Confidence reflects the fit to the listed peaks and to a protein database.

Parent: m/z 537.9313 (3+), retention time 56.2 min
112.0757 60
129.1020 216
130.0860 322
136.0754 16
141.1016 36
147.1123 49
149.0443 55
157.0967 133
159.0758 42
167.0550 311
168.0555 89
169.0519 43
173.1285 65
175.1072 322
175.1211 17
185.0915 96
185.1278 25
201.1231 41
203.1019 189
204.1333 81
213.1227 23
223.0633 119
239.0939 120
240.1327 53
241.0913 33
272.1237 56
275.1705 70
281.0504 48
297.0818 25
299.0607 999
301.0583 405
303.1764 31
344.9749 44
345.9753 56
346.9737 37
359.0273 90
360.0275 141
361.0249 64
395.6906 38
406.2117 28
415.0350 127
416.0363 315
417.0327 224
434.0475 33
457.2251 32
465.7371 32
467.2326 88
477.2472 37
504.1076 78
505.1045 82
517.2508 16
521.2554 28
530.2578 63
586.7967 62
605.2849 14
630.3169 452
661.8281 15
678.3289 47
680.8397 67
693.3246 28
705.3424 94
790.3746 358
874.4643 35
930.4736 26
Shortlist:
- TTSLEK[Hex]PSEAMAGK [possible]
Precursor neutral mass: 1610.772 Da
Marked peaks: 129.1020: y1-H2O | 130.0860: y1-NH3 | 147.1123: y1 | 175.1072: a2 | 185.0915: b2-H2O | 203.1019: b2 | 204.1333: y2 | 272.1237: b3-H2O | 275.1705: y3 | 395.6906: y8 2+ | 406.2117: y4 | 477.2472: y5 | 517.2508: EK[Hex]P internal | 605.2849: y10 2+ | 661.8281: y11 2+ | 693.3246: y7 | 705.3424: y12 2+ | 790.3746: y8

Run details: This one is from Arabidopsis thaliana. Recorded for this sample: material: seedling nuclei; time: 10 days old; genotype: DEK3 T313A-GFP (phospho-null); treatment: GFP immunoprecipitation; extract: anti-GFP pull-down of cross-linked nuclear extract. Protease for the digest: trypsin. Precursors were fragmented using HCD; instrument: Q Exactive.